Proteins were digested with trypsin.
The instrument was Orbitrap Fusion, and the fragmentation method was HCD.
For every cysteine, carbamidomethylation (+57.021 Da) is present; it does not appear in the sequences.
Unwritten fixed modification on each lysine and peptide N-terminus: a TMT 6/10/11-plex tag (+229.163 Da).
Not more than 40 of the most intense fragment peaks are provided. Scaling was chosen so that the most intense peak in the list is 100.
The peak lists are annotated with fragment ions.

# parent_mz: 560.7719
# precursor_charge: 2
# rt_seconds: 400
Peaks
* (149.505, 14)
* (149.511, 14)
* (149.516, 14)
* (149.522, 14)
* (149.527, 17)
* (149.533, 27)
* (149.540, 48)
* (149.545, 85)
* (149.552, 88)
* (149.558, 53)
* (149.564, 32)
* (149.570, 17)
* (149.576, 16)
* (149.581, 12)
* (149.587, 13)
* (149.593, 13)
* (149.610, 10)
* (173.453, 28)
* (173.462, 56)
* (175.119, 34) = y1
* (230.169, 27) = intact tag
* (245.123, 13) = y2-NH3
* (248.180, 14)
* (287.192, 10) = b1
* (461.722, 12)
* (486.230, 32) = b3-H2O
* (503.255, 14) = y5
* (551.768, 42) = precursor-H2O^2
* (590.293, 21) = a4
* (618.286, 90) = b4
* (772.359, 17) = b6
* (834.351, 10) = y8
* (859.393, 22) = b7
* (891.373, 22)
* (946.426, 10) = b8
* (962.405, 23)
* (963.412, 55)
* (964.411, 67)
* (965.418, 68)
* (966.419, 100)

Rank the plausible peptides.
GCGNPGSSR
Conf.: 98%